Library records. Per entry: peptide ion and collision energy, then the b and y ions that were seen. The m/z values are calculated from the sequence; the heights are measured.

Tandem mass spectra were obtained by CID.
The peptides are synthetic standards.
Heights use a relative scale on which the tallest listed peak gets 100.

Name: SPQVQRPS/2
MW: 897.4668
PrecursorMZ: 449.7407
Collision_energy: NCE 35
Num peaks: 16
185.09 13 b2
203.10 35 y2
244.13 2 y4^2+
313.15 10 b3
348.69 100 b6^2+
357.70 38 y6^2+
359.20 46 y3
397.22 8 b7^2+
406.22 59 y7^2+
412.22 46 b4
487.26 81 y4
540.28 15 b5
586.33 55 y5
696.38 42 b6
714.39 27 y6
811.44 2 y7

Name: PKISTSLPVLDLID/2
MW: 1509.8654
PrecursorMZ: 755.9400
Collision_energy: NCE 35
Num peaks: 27
226.15 2 b2
247.13 4 y2
339.24 3 b3
360.21 2 y3
426.27 5 b4
462.28 1 b9^2+
475.24 2 y4
518.82 2 b10^2+
527.32 6 b5
576.34 43 b11^2+
588.32 5 y5
614.35 23 b6
632.88 44 b12^2+
687.39 1 y6
689.42 20 b13^2+
727.43 100 b7
784.45 60 y7
824.49 3 b8
897.53 6 y8
923.56 19 b9
984.56 2 y9
1036.64 25 b10
1085.61 2 y10
1151.67 21 b11
1172.64 2 y11
1264.75 25 b12
1285.72 3 y12

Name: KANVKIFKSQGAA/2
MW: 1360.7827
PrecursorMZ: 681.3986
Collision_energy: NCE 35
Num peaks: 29
314.18 3 b3
327.72 3 b6^2+
346.17 3 y4
401.25 1 b7^2+
411.23 3 y8^2+
413.25 7 b4
433.20 7 y5
465.30 6 b8^2+
475.28 7 y9^2+
508.82 6 b9^2+
524.81 9 y10^2+
541.35 12 b5
561.30 20 y6
572.85 22 b10^2+
581.83 28 y11^2+
601.36 13 b11^2+
617.35 36 y12^2+
636.87 100 b12^2+
654.43 38 b6
708.37 28 y7
801.50 17 b7
821.45 33 y8
929.59 13 b8
949.55 30 y9
1016.63 4 b9
1048.61 3 y10
1144.68 3 b10
1162.66 6 y11
1233.69 3 y12

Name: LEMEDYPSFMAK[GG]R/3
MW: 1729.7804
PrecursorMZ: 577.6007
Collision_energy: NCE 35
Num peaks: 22
243.13 14 b2
310.17 2 y4^2+
374.17 1 b3
383.71 3 y5^2+
417.26 4 y2
475.75 14 y7^2+
488.29 10 y3
503.22 2 b4
557.28 8 y8^2+
614.79 4 y9^2+
618.24 3 b5
619.33 8 y4
679.31 8 y10^2+
744.83 100 y11^2+
766.40 4 y5
781.31 5 b6
809.36 8 y12^2+
853.43 2 y6
950.49 5 y7
965.39 1 b8
1112.46 2 b9
1113.55 1 y8

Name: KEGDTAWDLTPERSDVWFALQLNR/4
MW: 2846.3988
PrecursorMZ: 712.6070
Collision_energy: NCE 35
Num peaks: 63
265.66 2 y4^2+
289.16 20 y2
322.20 7 y5^2+
357.72 4 y6^2+
394.68 2 b7^2+
402.25 37 y3
430.19 2 b4
431.25 10 y7^2+
452.20 2 b8^2+
500.58 3 b13^3+
502.27 2 y12^3+
508.74 6 b9^2+
524.29 10 y8^2+
529.59 3 b14^3+
530.30 67 y4
531.24 20 b5
545.29 5 y13^3+
559.26 16 b10^2+
573.82 2 y9^2+
577.64 10 y14^3+
600.95 7 b16^3+
602.28 13 b6
607.79 3 b11^2+
611.32 7 y15^3+
631.34 4 y10^2+
643.39 50 y5
649.01 6 y16^3+
662.98 25 b17^3+
672.31 6 b12^2+
674.85 11 y11^2+
687.36 10 y17^3+
735.68 86 b19^3+
749.38 12 y18^3+
750.36 4 b13^2+
752.90 4 y12^2+
773.37 22 b20^3+
788.36 9 b7
793.88 3 b14^2+
806.74 4 y20^3+
816.06 46 b21^3+
817.43 11 y13^2+
845.09 7 y21^3+
851.39 7 b15^2+
853.76 55 b22^3+
861.49 21 y7
864.09 3 y22^3+
865.95 42 y14^2+
891.77 24 b23^3+
900.92 65 b16^2+
903.38 11 b8
907.11 4 y23^3+
916.48 28 y15^2+
973.02 3 y16^2+
993.96 100 b17^2+
1016.47 8 b9
1030.53 10 y17^2+
1047.57 2 y8
1067.50 45 b18^2+
1103.02 97 b19^2+
1117.52 5 b10
1123.57 1 y18^2+
1159.56 12 b20^2+
1223.59 12 b21^2+

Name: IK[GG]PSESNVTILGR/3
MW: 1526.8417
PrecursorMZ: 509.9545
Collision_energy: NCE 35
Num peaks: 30
173.12 1 y3^2+
175.12 1 y1
227.14 4 b3^2+
229.66 2 y4^2+
232.14 13 y2
280.18 7 y5^2+
329.72 6 y6^2+
345.22 30 y3
356.23 22 b2
378.70 2 b6^2+
386.74 4 y7^2+
430.25 3 y8^2+
435.72 26 b7^2+
453.28 4 b3
458.31 32 y4
485.25 88 b8^2+
494.77 6 y9^2+
535.78 23 b9^2+
538.29 1 y10^2+
559.36 100 y5
586.82 16 y11^2+
592.32 17 b10^2+
648.86 25 b11^2+
658.42 13 y6
669.36 3 b5
677.37 4 b12^2+
707.89 4 y12^2+
756.39 3 b6
870.43 10 b7
969.50 3 b8

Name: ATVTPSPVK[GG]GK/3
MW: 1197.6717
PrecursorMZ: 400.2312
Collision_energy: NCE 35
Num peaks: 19
173.09 20 b2
204.13 9 y2
272.16 1 b3
321.70 70 y5^2+
365.22 3 y6^2+
373.21 13 b4
413.74 72 y7^2+
446.27 26 y3
464.27 29 y8^2+
470.26 10 b5
498.28 4 b9^2+
513.80 100 y9^2+
526.79 4 b10^2+
545.34 8 y4
557.29 10 b6
564.32 4 y10^2+
642.39 16 y5
654.35 2 b7
826.48 4 y7

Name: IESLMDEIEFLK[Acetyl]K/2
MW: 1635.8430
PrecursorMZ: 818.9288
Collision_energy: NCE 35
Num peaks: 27
243.13 10 b2
317.22 26 y2
330.17 10 b3
430.30 24 y3
443.25 9 b4
474.77 1 y7^2+
532.29 1 y8^2+
574.29 12 b5
577.37 81 y4
597.81 6 y9^2+
654.35 5 y10^2+
689.32 25 b6
697.87 28 y11^2+
706.41 87 y5
745.88 6 b12^2+
762.39 9 y12^2+
931.44 27 b8
948.54 35 y7
1060.49 36 b9
1063.57 100 y8
1194.61 75 y9
1207.56 22 b10
1307.69 16 y10
1320.64 21 b11
1394.72 60 y11
1490.74 36 b12
1523.77 2 y12

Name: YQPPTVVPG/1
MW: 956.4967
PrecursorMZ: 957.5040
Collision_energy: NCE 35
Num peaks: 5
587.28 2 b5
666.38 70 y7
686.35 20 b6
785.42 100 b7
882.47 4 b8

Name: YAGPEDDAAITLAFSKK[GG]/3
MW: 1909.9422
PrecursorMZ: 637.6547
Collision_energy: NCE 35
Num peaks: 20
235.11 5 b2
292.13 2 b3
389.25 2 y2
404.24 2 y6^2+
454.76 3 y7^2+
476.28 6 y3
518.22 1 b5
623.35 21 y4
694.39 19 y5
697.37 2 y12^2+
761.89 2 y13^2+
807.47 4 y6
810.42 16 y14^2+
819.32 4 b8
838.93 100 y15^2+
874.45 7 y16^2+
890.35 5 b9
908.52 5 y7
1003.44 4 b10
1104.48 3 b11